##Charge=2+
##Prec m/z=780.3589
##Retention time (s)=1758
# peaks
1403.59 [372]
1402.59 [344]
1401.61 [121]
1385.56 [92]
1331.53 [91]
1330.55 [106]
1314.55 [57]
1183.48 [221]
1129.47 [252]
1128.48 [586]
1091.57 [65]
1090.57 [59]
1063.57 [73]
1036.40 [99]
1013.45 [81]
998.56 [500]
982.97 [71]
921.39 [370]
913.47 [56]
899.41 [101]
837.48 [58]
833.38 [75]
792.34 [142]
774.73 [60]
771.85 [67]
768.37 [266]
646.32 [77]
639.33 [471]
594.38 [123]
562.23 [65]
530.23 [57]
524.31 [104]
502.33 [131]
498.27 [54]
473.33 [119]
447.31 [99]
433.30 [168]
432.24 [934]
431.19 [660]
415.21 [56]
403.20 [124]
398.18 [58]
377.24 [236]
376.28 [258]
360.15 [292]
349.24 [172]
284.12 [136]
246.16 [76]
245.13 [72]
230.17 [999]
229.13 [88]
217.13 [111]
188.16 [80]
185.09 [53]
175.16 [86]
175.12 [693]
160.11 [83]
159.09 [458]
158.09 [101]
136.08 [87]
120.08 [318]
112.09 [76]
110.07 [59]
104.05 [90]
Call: (tmt)-FFDEMNDWAR
Reliability: 99%
Modified residues: a TMT 6/10/11-plex tag on the N-terminus
Formula: C68[13C]4H99N16[15N]O20S
Calculated monoisotopic mass: 1558.7078 Da
Mass error: -2.9 ppm
Intensity explained: 55%
Taxon: Qipengyuania flava
Residues whose order the peaks leave open: none
Assignments: 104.05 imm. M; 112.09 imm. R-NH3; 120.08 imm. F; 158.09 y1-NH3; 159.09 imm. W; 175.12 y1; 229.13 y2-NH3; 230.17 whole tag; 246.16 y2; 349.24 a1; 377.24 b1; 415.21 y3-NH3; 432.24 y3; 524.31 b2; 530.23 y4-NH3; 639.33 b3; 768.37 b4; 771.85 precursor-NH3++; 792.34 y6; 899.41 b5; 921.39 y7; 1013.45 b6; 1128.48 b7; 1183.48 y9

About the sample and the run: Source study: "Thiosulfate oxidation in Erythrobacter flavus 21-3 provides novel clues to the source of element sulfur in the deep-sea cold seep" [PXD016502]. The biological material was derived from Qipengyuania flava. Recorded for this sample: strain: 21-3; genome: CP032228; material: cells; genotype: wild type; medium: 2216E marine broth in artificial seawater. Protease: trypsin. Mass spectrometer: Q Exactive Plus. Fragmentation method: HCD.